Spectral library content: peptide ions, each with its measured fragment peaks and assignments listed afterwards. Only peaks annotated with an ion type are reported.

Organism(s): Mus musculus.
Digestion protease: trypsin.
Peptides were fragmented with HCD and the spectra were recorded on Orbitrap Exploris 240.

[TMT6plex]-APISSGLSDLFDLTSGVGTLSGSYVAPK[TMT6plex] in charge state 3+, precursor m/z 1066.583
m/z 120.081 | h 126 | id Imm-F
m/z 136.076 | h 67 | id Imm-Y
m/z 230.170 | h 262 | id tag ion
m/z 301.207 | h 109 | id b1
m/z 376.186 | h 64 | id int DLF
m/z 376.276 | h 187 | id y1
m/z 473.328 | h 999 | id y2
m/z 511.344 | h 114 | id b3
m/z 544.365 | h 334 | id y3
m/z 598.377 | h 70 | id b4
m/z 643.433 | h 164 | id y4
m/z 685.407 | h 57 | id b5
m/z 742.428 | h 150 | id b6
m/z 806.495 | h 62 | id y5
m/z 855.513 | h 162 | id b7
m/z 950.551 | h 125 | id y7
m/z 1037.581 | h 131 | id y8
m/z 1057.572 | h 327 | id b9
m/z 1170.664 | h 127 | id b10
m/z 1171.662 | h 141 | id b10 isotope
m/z 1317.724 | h 65 | id b11
m/z 1318.725 | h 66 | id b11 isotope
m/z 1432.755 | h 147 | id b12
m/z 1433.758 | h 165 | id b12 isotope
Match confidence: 0.99

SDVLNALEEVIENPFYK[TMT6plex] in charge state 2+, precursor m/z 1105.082
m/z 120.081 | h 79 | id Imm-F
m/z 136.076 | h 52 | id Imm-Y
m/z 186.087 | h 78 | id int NA
m/z 203.066 | h 75 | id b2
m/z 213.160 | h 45 | id int VL
m/z 228.134 | h 78 | id int LN
m/z 230.170 | h 361 | id tag ion
m/z 243.134 | h 51 | id int LE
m/z 259.092 | h 59 | id int EE
m/z 299.171 | h 188 | id int LNA
m/z 302.134 | h 284 | id b3
m/z 376.275 | h 396 | id y1
m/z 398.240 | h 69 | id int VLNA
m/z 415.218 | h 101 | id b4
m/z 512.235 | h 109 | id b5-NH3
m/z 539.339 | h 389 | id y2
m/z 582.288 | h 59 | id b6-H2O
m/z 583.271 | h 134 | id b6-NH3
m/z 600.299 | h 164 | id b6
m/z 686.407 | h 61 | id y3
m/z 783.459 | h 999 | id y4
m/z 880.477 | h 77 | id y5-NH3
m/z 897.504 | h 296 | id y5
m/z 1008.534 | h 78 | id y6-H2O
m/z 1026.545 | h 264 | id y6
m/z 1139.632 | h 225 | id y7
m/z 1238.703 | h 97 | id y8
m/z 1350.722 | h 46 | id y9-NH3
m/z 1367.739 | h 60 | id y9
m/z 1368.746 | h 73 | id y9 isotope
m/z 1496.788 | h 60 | id y10
m/z 1497.783 | h 74 | id y10 isotope
Match confidence: 0.99